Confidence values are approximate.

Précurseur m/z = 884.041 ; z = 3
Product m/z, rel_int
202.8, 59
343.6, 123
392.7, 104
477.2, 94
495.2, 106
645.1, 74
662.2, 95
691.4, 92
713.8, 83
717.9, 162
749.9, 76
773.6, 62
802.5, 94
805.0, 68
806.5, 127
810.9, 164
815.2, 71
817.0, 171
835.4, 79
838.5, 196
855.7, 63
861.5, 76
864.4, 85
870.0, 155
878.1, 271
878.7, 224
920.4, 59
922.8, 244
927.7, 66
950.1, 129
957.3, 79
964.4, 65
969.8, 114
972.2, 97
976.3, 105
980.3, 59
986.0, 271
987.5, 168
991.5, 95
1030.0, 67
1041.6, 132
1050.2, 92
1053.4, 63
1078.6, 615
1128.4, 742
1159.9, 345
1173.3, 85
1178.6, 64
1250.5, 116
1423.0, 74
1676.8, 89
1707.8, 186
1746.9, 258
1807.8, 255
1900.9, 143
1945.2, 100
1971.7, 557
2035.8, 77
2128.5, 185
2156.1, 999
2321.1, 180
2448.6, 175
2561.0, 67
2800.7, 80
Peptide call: SDEYGQYMELFNHMVDSILAC(cam)K
Chance of being right: 99%
Modified residues: carbamidomethylation on C21 | Share of listed intensity explained: 49% | Bonds covered: 10 of 21 | Taxon: Desulfonema magnum | Stretches of unproven order: S1-D2, E9-L10, F11-V15, S17-K22
Ions assigned:
mz,ion
477.2,b4-H2O
495.2,b4
662.2,b6-H2O
691.4,y6
717.9,y12++
806.5,y7
817.0,y20+++
864.4,b14-H2O++
878.1,parent-H2O+++
922.8,b15++
957.3,b8-NH3
980.3,b16++
986.0,y16++
1050.2,y17++
1078.6,y18++
1128.4,b19-H2O++ or b19-NH3++
1159.9,y19++
1676.8,y14
1807.8,y15
2156.1,y18

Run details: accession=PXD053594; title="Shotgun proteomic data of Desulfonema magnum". Biological source: Desulfonema magnum str. Montpellier. Sample conditions: material: cells; medium: benzoate; extract: whole-cell lysate, in-solution tryptic digest (shotgun). For digestion, trypsin was used. The experiment used Bruker Daltonics amaZon series as its mass spectrometer. Fragment m/z values are accurate only to about 0.5.